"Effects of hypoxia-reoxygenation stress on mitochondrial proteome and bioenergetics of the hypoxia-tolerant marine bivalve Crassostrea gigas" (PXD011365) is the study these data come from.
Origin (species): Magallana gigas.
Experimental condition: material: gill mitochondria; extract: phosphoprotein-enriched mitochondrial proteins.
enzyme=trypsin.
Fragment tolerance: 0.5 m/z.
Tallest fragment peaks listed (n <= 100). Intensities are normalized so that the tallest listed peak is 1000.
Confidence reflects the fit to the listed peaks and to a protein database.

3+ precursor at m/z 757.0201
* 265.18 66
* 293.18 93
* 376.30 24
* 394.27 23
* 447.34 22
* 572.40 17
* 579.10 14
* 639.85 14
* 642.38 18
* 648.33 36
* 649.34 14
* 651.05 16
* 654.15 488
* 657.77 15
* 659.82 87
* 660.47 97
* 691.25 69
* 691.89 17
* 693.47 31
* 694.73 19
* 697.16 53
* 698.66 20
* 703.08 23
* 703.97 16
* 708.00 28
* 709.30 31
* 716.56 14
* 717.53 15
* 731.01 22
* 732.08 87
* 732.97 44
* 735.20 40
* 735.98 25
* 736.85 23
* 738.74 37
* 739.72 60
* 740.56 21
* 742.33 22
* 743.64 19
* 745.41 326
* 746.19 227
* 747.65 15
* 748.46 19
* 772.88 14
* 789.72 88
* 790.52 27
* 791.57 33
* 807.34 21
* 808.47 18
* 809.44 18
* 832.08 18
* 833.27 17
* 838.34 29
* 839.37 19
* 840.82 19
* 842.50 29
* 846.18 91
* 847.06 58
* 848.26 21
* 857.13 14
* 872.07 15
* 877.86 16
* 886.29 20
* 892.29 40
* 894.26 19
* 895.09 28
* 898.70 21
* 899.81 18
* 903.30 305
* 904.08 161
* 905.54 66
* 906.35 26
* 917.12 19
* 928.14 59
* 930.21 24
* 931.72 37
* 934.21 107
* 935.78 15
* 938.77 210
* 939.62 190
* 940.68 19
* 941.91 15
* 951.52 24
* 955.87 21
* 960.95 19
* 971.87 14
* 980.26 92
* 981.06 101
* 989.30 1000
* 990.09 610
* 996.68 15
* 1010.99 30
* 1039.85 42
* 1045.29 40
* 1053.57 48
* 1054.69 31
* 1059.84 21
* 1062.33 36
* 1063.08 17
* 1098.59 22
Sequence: YETANNNGVAHFLEHMFFK (very high)
Mods: none | Molecular formula: C104H145N27O29S | Monoisotopic mass: 2268.0422 Da | Precursor error: -1.7 ppm | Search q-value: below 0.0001 | Neutral mass: 2268.038 Da | Order not shown by the fragments: Y1-E2, G8-V9, A10-H11, H15-K19
Labelled peaks: 709.30 is y5+; 838.34 is y6+; 951.52 is y7+; 1098.59 is y8+; 654.15 is y10++; 732.08 is y12++; 846.18 is y14++; 903.30 is y15++; 938.77 is y16++; 989.30 is y17++; 293.18 is b2+; 394.27 is b3+; 693.47 is b6+; 807.34 is b7+; 265.18 is a2+; 659.82 is b12++ or y17+++; 980.26 is y17-H2O++ or b17-NH3++; 839.37 is y6+ isotope